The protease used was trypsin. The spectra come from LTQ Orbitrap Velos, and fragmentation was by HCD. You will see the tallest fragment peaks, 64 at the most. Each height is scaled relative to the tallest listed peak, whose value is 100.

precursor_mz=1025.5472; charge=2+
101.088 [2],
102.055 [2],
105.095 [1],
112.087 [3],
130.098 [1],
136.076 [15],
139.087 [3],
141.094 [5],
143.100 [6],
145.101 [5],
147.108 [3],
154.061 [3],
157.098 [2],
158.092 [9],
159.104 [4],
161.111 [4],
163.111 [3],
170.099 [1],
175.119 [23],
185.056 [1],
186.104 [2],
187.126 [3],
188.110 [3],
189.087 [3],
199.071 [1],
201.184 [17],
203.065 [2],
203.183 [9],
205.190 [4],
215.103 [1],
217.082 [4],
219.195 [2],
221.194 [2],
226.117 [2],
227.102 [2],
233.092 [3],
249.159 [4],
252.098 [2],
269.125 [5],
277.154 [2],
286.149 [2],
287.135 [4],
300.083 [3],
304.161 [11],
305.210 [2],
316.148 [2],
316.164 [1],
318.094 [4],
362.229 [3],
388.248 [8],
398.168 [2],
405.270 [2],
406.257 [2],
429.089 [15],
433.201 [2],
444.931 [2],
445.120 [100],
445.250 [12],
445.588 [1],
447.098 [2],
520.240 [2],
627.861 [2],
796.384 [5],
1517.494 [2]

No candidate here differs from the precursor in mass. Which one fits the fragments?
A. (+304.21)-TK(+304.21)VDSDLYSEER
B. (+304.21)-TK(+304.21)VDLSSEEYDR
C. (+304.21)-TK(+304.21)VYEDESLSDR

A, namely (+304.21)-TK(+304.21)VDSDLYSEER. Matches among the b and y ions: 7 for A, 2 for B and 2 for C.

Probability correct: 0.99
Annotated peaks:
102.06 → immonium E
112.09 → immonium R-NH3
136.08 → immonium Y
158.09 → y1-NH3
175.12 → y1
286.15 → y2-H2O
287.14 → y2-NH3
300.08 → int(DSD-H2O)
304.16 → y2
305.21 → whole tag
316.15 → int(SDL)
318.09 → int(DSD)
406.26 → b1
433.20 → y3
520.24 → y4
627.86 → b6(2+)
796.38 → y6